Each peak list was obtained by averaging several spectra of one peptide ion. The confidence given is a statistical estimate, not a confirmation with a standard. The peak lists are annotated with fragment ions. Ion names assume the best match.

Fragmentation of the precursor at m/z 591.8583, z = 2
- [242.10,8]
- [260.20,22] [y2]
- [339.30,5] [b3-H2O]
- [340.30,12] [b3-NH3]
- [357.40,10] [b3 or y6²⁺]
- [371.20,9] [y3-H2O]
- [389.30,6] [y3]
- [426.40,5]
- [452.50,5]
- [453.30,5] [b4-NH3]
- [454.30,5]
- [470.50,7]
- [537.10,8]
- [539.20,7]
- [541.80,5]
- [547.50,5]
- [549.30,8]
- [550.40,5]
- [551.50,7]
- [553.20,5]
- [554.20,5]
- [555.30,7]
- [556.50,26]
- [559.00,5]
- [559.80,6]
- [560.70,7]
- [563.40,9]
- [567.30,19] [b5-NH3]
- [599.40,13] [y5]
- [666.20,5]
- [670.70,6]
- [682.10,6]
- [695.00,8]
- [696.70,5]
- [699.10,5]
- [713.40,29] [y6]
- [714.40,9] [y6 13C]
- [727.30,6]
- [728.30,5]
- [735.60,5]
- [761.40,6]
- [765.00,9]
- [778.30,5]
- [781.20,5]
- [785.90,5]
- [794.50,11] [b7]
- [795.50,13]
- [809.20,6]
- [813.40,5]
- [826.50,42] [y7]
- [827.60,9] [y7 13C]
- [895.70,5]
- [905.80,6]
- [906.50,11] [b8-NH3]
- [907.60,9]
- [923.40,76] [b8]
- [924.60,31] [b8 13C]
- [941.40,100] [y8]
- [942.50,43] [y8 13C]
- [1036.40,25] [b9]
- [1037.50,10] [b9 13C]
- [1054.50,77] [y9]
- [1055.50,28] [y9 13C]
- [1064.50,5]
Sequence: KIDLNPLELK
Est. probability: 99%
PTMs: none; Formula: C54H95N13O16; From protein: C-1-tetrahydrofolate synthase, mitochondrial (ade9, O43007); Position in protein: 329-338; Taxon: Schizosaccharomyces pombe; Residues the ladder does not order: P6-L7

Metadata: Biological source: Schizosaccharomyces pombe. Fragmented using CID. Fragment tolerance: 0.5 m/z.